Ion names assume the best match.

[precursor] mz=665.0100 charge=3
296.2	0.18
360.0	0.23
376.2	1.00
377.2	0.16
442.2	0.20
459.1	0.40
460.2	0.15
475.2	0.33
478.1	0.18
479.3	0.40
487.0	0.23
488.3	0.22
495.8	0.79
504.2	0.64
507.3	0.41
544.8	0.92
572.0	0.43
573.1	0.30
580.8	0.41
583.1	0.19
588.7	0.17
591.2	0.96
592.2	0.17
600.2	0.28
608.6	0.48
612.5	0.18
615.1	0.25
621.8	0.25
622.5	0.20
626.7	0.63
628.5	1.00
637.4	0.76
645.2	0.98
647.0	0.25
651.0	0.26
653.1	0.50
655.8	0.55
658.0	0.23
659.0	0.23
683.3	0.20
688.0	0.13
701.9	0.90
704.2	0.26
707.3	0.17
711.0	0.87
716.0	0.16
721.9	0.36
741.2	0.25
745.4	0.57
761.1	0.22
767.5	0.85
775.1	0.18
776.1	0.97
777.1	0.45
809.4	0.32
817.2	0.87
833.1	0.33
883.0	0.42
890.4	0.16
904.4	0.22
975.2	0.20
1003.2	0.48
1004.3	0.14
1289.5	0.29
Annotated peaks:
y1	376.2
y10++ or b12++	645.2
y3	591.2
b13++	701.9
y11++	711.0
y7++	495.8
y2	504.2
b14++	745.4
b9	1003.2
y14++	883.0
y9++	580.8
b7	833.1
b15++	809.4
y10 or b12	1289.5
b6	704.2
y3++	296.2
y12++ or y5	775.1
y3 isotope	592.2
y1 isotope	377.2
b9 isotope	1004.3
Suggested sequence: DISQEMEGLSQALSQK(+229.16)
Match probability: 99%
Not ruled out: none
Modifications: a TMT 6/10/11-plex tag on K16 | Theoretical neutral mass: 1992.0037 Da | Share of listed intensity explained: 39% | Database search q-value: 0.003 | From protein: Golgb1 protein (Golgb1, B2RWW2) | Position in protein: 857-872 | Protein's organism: Mus musculus | Observed mass: 1992.008 Da | Order taken from the database: D1-I2, S3-E5, G8-L9, S10-L13

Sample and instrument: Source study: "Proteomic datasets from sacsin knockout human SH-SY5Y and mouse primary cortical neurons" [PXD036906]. The sample was obtained from Mus musculus. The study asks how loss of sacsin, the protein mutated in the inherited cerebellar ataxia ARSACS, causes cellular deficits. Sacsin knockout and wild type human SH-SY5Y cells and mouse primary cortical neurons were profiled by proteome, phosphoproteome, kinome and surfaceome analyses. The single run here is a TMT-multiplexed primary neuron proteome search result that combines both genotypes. The digestion used trypsin. Method used for fragmentation: CID. Low-resolution MS/MS; allow 0.5 m/z on fragment masses.